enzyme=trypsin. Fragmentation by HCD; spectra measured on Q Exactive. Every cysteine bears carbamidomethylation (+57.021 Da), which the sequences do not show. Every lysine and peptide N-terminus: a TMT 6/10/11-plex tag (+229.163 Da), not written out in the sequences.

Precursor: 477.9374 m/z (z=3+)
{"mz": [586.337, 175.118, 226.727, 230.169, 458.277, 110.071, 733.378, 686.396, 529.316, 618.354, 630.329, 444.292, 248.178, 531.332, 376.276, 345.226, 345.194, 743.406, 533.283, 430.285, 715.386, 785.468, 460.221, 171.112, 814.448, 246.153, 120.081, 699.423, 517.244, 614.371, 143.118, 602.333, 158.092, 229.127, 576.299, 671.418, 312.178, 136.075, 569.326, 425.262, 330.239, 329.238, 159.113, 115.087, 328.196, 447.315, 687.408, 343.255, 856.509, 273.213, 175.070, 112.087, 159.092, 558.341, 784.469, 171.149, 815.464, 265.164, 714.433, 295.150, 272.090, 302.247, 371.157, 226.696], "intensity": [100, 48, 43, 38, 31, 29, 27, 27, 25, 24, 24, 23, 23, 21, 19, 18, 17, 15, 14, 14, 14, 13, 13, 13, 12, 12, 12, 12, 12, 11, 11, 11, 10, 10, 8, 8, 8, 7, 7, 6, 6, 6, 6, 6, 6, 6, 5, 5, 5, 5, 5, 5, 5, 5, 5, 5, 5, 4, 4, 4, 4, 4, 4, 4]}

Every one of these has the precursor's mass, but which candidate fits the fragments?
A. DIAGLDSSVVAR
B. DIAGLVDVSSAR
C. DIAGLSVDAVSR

Select A (DIAGLDSSVVAR).

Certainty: high, 99%
Fragment annotation:
ion	m/z
R-NH3 immonium	112.087
int(GL-CO)	143.118
y1-NH3	158.092
int(GL)	171.112
int(SS)	175.070
y1	175.118
y2-NH3	229.127
whole tag	230.169
y2	246.153
y3-NH3	328.196
b1	345.194
y3	345.226
a2	430.285
y4	444.292
b2	458.277
b3	529.316
y5	531.332
a4	558.341
b4	586.337
y6	618.354
a5	671.418
b5	699.423
y7	733.378
b6	814.448
b6 M+1	815.464